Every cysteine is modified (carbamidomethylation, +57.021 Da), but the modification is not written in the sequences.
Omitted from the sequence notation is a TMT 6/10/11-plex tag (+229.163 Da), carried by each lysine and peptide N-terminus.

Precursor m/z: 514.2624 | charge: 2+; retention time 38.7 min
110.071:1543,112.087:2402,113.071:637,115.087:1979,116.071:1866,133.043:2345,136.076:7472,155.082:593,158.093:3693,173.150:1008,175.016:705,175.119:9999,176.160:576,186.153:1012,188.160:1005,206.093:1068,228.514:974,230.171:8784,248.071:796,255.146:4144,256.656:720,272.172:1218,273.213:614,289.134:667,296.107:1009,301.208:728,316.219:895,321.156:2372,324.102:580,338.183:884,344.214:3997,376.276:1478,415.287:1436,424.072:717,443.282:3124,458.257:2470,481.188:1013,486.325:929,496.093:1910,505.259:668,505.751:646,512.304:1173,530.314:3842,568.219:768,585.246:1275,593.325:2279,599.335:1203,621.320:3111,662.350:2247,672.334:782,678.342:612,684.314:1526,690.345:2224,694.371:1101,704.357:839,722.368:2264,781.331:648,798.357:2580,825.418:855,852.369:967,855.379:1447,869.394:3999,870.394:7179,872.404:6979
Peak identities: 175.119: y1 +R | 684.314: y6 | 344.214: b2 +GG | 458.257: b4 +GG | 621.320: b5 +Y | 722.368: b6 +T | 158.093: y1-17 | 289.134: y2-17 | 704.357: b6-18 | 316.219: a2 | 593.325: a5 | 694.371: a6 | 505.259: parent-18^2+ | 505.751: parent-17^2+ | 112.087: imm R-17 | 136.076: imm Y | 230.171: cleaved tag
Rank 1: GGGGYTMR, 98%
Formula: C40[13C]4H71N12[15N]O13S; Error: -1.7 ppm; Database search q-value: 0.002; Protein: Histone deacetylase RPD3 (RPD3, P32561); Taxon: Saccharomyces cerevisiae; Observed mass: 1026.510 Da; Cleavage: one end was not made by the enzyme

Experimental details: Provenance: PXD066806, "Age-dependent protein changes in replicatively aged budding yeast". Species of origin: Saccharomyces cerevisiae. The study asks which nuclear proteins change in abundance in the earliest stages of replicative aging in budding yeast. Nuclei from young daughter cells (about 0-2 generations) and moderately aged mother cells (about 6-7 generations) from mini-chemostat aging devices were compared by TMT proteomics, with 5 biological replicates per group multiplexed together. The sample: strain: BY4743 (diploid); material: isolated nuclei. Enzyme used for proteolysis: trypsin. Acquisition instrument: Q Exactive.